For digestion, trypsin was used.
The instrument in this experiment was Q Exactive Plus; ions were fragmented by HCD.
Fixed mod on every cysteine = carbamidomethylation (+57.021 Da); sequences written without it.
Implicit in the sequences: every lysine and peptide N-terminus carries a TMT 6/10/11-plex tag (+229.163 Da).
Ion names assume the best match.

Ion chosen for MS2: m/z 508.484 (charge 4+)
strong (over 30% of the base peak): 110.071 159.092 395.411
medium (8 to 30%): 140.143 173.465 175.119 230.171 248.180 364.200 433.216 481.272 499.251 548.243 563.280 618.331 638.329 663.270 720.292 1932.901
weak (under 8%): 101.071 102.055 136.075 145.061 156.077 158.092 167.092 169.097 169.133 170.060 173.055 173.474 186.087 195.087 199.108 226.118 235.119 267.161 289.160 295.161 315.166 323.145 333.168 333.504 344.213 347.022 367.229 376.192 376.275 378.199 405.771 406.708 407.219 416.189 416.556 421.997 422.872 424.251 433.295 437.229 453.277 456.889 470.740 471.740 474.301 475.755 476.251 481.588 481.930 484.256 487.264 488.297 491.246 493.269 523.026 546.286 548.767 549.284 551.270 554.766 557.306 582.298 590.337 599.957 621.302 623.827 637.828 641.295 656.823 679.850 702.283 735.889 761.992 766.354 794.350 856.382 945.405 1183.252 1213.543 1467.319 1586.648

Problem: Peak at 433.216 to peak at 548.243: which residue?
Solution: gap=115.027; residue=aspartate (D); residue mass=115.027

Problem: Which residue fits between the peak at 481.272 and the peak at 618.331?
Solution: Spacing 137.059 -> histidine (H), residue mass 137.059.

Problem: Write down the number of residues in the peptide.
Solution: It contains 16 residues.

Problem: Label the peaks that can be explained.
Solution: y1 +R at 175.119, y2 +N at 289.160, y3 +S at 376.192, y4 +G at 433.216, y5 +D at 548.243, y6 +D at 663.270, y7 +G at 720.292, b1 +N at 344.213, b2 +H at 481.272, b3 +H at 618.331, b4 2+ +H at 378.199, b5 2+ +G at 406.708, b6 2+ +Q at 470.740, b7 2+ +G at 499.251, b7 3+ at 333.168, b8 2+ +Q at 563.280, b10 3+ +WG at 456.889, y1-NH3 at 158.092, y4-NH3 at 416.189, y7-H2O at 702.283, b8-NH3 2+ at 554.766, a2 at 453.277, a3 at 590.337, internal GS at 145.061, internal HG-CO at 167.092, internal GD at 173.055, internal GQ at 186.087, internal HG at 195.087, internal HGQ at 323.145, immonium Q at 101.071, immonium H at 110.071, immonium W at 159.092, cleaved tag at 230.171, b7 3+ iso1 at 333.504

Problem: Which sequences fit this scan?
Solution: {"NHHHGQGQWGDDGSNR": 0.99}

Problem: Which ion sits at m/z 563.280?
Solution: For m/z 563.280, the assignment is b8 2+: the first 8 residues (NHHHGQGQ), charge 2+.